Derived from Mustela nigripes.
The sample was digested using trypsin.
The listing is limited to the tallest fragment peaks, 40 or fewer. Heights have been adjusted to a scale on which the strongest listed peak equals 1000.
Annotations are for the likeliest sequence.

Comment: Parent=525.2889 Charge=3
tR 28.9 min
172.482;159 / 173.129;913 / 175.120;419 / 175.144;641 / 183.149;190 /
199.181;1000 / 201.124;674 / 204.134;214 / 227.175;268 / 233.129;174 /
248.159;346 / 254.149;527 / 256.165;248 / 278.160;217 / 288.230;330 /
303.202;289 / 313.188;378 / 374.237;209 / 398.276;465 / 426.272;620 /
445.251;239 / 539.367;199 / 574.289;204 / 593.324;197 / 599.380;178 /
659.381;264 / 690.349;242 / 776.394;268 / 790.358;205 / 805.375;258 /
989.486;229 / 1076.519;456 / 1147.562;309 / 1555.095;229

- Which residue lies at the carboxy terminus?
  Lysine (K)

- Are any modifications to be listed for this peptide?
  The answer is no.

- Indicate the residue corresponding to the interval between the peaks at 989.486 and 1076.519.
  Delta = 87.033; match: serine (S) (residue mass 87.032).

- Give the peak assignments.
  199.181 -> a2, 204.134 -> y2, 227.175 -> b2, 574.289 -> y11++, 690.349 -> y6, 805.375 -> y7, 989.486 -> y9, 1076.519 -> y10, 1147.562 -> y11

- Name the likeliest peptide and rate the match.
  LISLASALDENKDGK
Chance of being right: 90%

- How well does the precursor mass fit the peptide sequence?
  m/z calculated: 525.2859. Resulting error: +5.7 ppm.

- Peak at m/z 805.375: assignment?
  The m/z 805.375 peak is y7, meaning the last 7 residues (DENKDGK), charge 1+.

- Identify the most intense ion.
  m/z 199.181 represents a2, namely the first 2 residues (LI), charge 1+, minus CO.